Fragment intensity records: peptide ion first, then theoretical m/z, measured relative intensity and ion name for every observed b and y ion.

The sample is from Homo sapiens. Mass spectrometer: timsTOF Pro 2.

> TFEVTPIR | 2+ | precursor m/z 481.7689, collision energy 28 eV
249.123/2793 "b2"
378.166/2680 "b3"
385.256/4301 "y3"
486.303/3967 "y4"
585.372/6982 "y5"
714.414/9999 "y6"
788.419/2458 "b7"

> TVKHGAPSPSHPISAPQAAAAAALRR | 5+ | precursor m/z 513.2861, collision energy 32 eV
329.218/6713 "b3"
364.730/6161 "y7^2"
400.248/9315 "y8^2"
435.767/4931 "y9^2"
481.756/3288 "b10^2"
499.796/3152 "y10^2"
550.286/4108 "b11^2"
583.841/3425 "y12^2"
586.378/4245 "y5"
594.336/1506 "b6"
627.357/9042 "y13^2"
657.415/3698 "y6"
683.899/9999 "y14^2"
698.870/5478 "b14^2"
728.453/3288 "y7"
732.426/1506 "y15^2"

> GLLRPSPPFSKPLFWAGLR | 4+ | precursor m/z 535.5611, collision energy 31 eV
312.695/3733 "b6^2"
345.224/5468 "y3"
416.262/6132 "y4"
440.298/5864 "b4"
480.277/8266 "y8^2"
483.282/7465 "b9^2"
537.351/3601 "b5"
544.324/9066 "y9^2"
602.341/7997 "y5"
624.383/9999 "b6"
709.901/7333 "y12^2"
721.436/8266 "b7"
749.409/3066 "y6"
862.488/3466 "b15^2"
862.493/6801 "y7"
959.546/6132 "y8"
1052.589/3466 "b10"
1174.673/1466 "y10"
1321.742/5200 "y11"

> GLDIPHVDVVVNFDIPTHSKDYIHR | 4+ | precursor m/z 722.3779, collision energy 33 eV
286.140/619 "b3"
312.178/1333 "y2"
399.224/524 "b4"
424.219/1047 "b8^2"
496.277/476 "b5"
523.287/666 "b10^2"
528.273/1857 "y8^2"
578.797/1761 "y9^2"
588.325/1904 "y4"
627.323/9999 "y10^2"
629.843/1476 "b12^2"
683.865/4619 "y11^2"
703.352/1285 "y5"
703.377/2428 "b13^2"
732.404/476 "b7"
741.378/1238 "y12^2"
814.913/1142 "y13^2"
831.447/1095 "y6"
847.431/1142 "b8"
871.934/1999 "y14^2"
918.479/1190 "y7"
921.468/1000 "y15^2"
946.499/1047 "b9"
1045.568/3667 "b10"
1078.050/476 "y18^2"
1127.584/1142 "y19^2"
1144.636/524 "b11"
1156.586/2666 "y9"
1196.114/2761 "y20^2"
1253.639/1047 "y10"
1366.723/524 "y11"
1520.774/476 "b14"